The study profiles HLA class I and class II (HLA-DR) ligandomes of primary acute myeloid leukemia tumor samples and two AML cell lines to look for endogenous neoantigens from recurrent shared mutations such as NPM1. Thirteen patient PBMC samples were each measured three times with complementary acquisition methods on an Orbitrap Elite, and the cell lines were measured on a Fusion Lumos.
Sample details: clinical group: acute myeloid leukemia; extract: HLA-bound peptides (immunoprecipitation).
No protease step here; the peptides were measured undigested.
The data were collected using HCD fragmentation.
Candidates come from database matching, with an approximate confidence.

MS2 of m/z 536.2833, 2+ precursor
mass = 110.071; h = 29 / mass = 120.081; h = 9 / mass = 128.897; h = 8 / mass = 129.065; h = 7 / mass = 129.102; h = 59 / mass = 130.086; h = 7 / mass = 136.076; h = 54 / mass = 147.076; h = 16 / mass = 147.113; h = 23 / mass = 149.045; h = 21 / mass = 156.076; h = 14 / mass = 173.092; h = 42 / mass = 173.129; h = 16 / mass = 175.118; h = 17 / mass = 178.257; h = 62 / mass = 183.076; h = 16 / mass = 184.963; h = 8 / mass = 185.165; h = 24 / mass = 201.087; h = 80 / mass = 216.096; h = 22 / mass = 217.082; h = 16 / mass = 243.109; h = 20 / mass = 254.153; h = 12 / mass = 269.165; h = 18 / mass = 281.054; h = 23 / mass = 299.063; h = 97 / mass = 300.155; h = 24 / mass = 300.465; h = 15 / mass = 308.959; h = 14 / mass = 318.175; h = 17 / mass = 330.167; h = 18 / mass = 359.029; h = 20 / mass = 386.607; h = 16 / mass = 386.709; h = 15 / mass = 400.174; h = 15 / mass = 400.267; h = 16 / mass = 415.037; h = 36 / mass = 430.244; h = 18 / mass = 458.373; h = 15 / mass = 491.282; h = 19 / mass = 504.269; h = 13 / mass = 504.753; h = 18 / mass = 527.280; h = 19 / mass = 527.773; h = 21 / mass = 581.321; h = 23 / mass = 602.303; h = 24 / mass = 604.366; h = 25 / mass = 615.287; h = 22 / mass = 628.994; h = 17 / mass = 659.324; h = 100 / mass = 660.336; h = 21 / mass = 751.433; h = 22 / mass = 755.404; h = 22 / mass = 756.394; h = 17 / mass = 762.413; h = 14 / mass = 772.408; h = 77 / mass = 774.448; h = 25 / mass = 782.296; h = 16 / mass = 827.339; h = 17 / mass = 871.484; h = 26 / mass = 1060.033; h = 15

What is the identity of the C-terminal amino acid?
The residue is lysine (K).

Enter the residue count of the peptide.
The peptide has 10 residues.

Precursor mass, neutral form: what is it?
1070.552 Da, which is the difference m/z − 1.00728 multiplied by 2.

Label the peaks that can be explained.
147.113 -> y1, 318.175 -> y3, 602.303 -> y5, 659.324 -> y6, 330.167 -> y6++, 772.408 -> y7, 386.709 -> y7++, 871.484 -> y8, 201.087 -> b2, 300.155 -> b3, 129.102 -> y1-H2O, 130.086 -> y1-NH3, 183.076 -> b2-H2O, 173.092 -> a2, 527.280 -> prec-H2O++, 527.773 -> prec-NH3++, 110.071 -> imm. H, 120.081 -> imm. F

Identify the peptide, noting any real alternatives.
EAVIGHFNGK (0.99)

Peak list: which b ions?
b2 and b3.

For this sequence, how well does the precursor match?
The deviation from the calculated m/z of 536.2827 is +1.1 ppm.